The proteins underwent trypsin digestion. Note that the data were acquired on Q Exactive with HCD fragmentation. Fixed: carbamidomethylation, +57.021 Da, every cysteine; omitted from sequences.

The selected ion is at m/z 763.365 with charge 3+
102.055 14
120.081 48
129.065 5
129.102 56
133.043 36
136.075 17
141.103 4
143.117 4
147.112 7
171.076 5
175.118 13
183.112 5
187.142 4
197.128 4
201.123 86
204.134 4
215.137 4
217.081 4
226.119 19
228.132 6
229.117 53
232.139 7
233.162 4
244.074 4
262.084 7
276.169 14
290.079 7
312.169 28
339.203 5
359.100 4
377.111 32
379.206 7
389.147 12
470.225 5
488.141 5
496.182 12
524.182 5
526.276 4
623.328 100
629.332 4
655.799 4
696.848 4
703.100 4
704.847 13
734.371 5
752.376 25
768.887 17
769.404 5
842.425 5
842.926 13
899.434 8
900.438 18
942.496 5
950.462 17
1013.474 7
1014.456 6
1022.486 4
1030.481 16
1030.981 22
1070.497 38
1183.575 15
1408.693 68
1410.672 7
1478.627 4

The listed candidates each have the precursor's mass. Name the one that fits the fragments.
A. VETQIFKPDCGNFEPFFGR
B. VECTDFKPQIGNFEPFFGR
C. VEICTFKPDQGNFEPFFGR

B - VECTDFKPQIGNFEPFFGR. Ion matches (b and y): 12 for A, 19 for B and 12 for C.

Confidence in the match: 0.99
Annotated peaks:
imm E: 102.055
imm F: 120.081
imm C(cam): 133.043
y1: 175.118
a2: 201.123
int. TD: 217.081
int. PQ: 226.119
b2: 229.117
y2: 232.139
int. CT-H2O: 244.074
int. CT: 262.084
int. FK: 276.169
int. EC: 290.079
y5 2+: 312.169
int. PQI: 339.203
int. CTD-H2O: 359.100
int. CTD: 377.111
y3: 379.206
b3: 389.147
y4: 526.276
y5: 623.328
y12 2+: 704.847
y6-H2O: 734.371
y6: 752.376
y13 2+: 768.887
y14 2+: 842.425
y7: 899.434
y16 2+: 950.462
y8: 1013.474
y17 2+: 1030.481
y17 2+ isotope: 1030.981
y9: 1070.497
y10: 1183.575
y12: 1408.693